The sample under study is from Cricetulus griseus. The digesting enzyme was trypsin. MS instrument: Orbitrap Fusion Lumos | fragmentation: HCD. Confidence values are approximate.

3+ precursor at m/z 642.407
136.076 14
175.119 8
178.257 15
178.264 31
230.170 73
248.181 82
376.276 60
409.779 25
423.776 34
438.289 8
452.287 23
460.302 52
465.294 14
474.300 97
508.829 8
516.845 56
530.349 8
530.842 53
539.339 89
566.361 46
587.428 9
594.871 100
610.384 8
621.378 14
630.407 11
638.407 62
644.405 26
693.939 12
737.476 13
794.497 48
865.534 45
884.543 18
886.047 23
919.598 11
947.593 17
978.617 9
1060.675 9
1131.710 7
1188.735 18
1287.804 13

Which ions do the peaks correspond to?
immonium Y 136.076, intact tag 230.170, y1 376.276, b4^2+ 423.776, b5-18^2+ 465.294, b5^2+ 474.300, b6^2+ 530.842, y2 539.339, b7^2+ 566.361, b1 587.428, b8^2+ 594.871, y3-17 621.378, y3 638.407, b9^2+ 644.405, b10^2+ 693.939, y4 737.476, y5 794.497, y6 865.534, a5 919.598, b5 947.593, y7 978.617, b6 1060.675, b7 1131.710, b8 1188.735, b9 1287.804

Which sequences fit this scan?
(tmt)-K(tmt)TGTTIAGVVYK(tmt) (99%)

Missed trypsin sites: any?
n = 1; after K1.

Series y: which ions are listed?
y1, y2, y3, y4, y5, y6 and y7.

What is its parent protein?
Proteasome subunit beta (Psmb7, G3I9D3), residues 41 to 52.

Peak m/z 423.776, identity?
The identity of the m/z 423.776 peak is b4^2+: the first 4 residues (KTGT), charge 2+.